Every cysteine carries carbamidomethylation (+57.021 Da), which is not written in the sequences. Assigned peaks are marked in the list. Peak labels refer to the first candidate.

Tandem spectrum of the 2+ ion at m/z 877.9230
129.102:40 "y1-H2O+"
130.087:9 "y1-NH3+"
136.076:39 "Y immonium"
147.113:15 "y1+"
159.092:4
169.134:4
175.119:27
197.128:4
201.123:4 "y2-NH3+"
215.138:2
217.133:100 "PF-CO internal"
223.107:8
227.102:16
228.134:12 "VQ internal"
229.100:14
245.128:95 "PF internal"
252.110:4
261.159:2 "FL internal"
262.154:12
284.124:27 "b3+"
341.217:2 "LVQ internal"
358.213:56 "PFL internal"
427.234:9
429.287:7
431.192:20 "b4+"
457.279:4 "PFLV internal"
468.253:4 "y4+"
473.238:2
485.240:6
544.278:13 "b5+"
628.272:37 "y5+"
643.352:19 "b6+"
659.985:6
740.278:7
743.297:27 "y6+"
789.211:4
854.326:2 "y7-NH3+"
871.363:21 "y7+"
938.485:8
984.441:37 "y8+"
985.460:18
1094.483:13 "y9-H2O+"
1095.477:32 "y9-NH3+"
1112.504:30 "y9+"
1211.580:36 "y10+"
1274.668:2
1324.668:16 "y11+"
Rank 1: DAPFLVQLQDCSYAK
Confidence: high, 99%
Mods: only the fixed ones; Chemical formula: C78H119N19O25S; Calculated monoisotopic mass: 1753.8345 Da; Share of listed intensity explained: 81%; Bonds covered: 10 of 14; Precursor neutral mass: 1753.831 Da

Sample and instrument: The sample was sourced from Arabidopsis thaliana. The protease used was trypsin. Acquisition instrument: Q Exactive.